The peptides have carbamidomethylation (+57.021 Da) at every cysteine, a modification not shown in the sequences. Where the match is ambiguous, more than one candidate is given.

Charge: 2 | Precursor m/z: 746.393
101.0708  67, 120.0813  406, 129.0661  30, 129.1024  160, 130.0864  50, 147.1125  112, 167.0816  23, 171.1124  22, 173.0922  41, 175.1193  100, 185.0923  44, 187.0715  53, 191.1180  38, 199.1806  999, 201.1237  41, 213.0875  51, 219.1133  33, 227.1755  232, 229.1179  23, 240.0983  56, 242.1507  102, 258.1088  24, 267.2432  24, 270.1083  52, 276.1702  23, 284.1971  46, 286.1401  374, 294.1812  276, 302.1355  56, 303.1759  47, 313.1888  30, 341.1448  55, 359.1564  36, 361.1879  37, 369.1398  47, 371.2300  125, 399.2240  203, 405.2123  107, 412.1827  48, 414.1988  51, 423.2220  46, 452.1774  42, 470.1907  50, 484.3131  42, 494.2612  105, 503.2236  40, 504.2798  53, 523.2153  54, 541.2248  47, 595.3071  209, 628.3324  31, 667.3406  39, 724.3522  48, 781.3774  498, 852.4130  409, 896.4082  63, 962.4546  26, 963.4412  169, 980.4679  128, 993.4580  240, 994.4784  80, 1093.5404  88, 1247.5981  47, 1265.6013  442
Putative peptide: IIGDLQAGETAEFK [high]
Molecular formula: C66H106N16O23; Explained intensity: 78%; Bond coverage: 12 of 13; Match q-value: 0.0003; Residues whose order the peaks leave open: none
What each peak is: 101.0708 [immonium Q], 120.0813 [immonium F], 129.0661 [internal-AG], 129.1024 [y1-H2O], 130.0864 [y1-NH3], 147.1125 [y1], 171.1124 [internal-IG], 173.0922 [internal-TA], 187.0715 [internal-GE], 199.1806 [a2], 201.1237 [internal-DL-CO], 227.1755 [b2], 229.1179 [internal-DL], 240.0983 [internal-AGE-H2O], 242.1507 [internal-LQ], 258.1088 [internal-AGE], 276.1702 [y2-H2O], 284.1971 [b3], 286.1401 [internal-IGD], 294.1812 [y2], 302.1355 [internal-ETA], 313.1888 [internal-LQA], 359.1564 [internal-AGET], 399.2240 [b4], 405.2123 [y3-H2O], 414.1988 [internal-GDLQ], 423.2220 [y3], 494.2612 [y4], 595.3071 [y5], 724.3522 [y6], 781.3774 [y7], 852.4130 [y8], 962.4546 [y9-H2O], 963.4412 [y9-NH3], 980.4679 [y9], 1247.5981 [y12-H2O], 1265.6013 [y12]
Likely co-fragmented peptide: LKEQEIPSGFNPDNYTVER (3+), giving 175.1193 [y1], 371.2300 [b3], 504.2798 [y4], 628.3324 [b5], 667.3406 [y5], 896.4082 [y7], 993.4580 [y8]

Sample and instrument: Experimental condition: organism: Treponema pedis; material: cell pellet. Protein digestion was performed with trypsin. Acquisition was done on Q Exactive.